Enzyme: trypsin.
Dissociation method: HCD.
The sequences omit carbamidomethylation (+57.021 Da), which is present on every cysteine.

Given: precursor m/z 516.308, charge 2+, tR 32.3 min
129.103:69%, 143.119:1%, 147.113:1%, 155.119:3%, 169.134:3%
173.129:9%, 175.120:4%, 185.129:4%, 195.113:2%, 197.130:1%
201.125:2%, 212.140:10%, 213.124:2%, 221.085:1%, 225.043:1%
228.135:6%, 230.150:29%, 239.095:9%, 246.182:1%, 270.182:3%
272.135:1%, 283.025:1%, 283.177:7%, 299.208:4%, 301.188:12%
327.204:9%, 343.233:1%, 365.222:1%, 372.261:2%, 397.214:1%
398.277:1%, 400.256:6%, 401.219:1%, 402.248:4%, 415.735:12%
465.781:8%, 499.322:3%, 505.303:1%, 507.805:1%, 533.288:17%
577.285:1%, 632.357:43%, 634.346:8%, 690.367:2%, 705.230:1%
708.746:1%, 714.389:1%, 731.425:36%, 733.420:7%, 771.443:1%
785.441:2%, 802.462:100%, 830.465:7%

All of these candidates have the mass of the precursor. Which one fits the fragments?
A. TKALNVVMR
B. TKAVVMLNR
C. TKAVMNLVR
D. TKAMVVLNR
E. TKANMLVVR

Option B. Totals of matched b and y ions: 6 for A, 11 for B, 8 for C, 7 for D and 6 for E.

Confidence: 99%
Ion assignments: 175.120 = y1+, 212.140 = b2-H2O+, 213.124 = b2-NH3+, 228.135 = internal LN, 230.150 = b2+, 270.182 = internal AVV, 272.135 = y2-NH3+, 283.177 = b3-H2O+, 299.208 = internal KAV, 301.188 = b3+, 372.261 = a4+, 398.277 = internal KAVV, 400.256 = b4+, 402.248 = y3+, 465.781 = y8++, 499.322 = b5+, 533.288 = y4+, 632.357 = y5+, 731.425 = y6+, 785.441 = y7-NH3+, 802.462 = y7+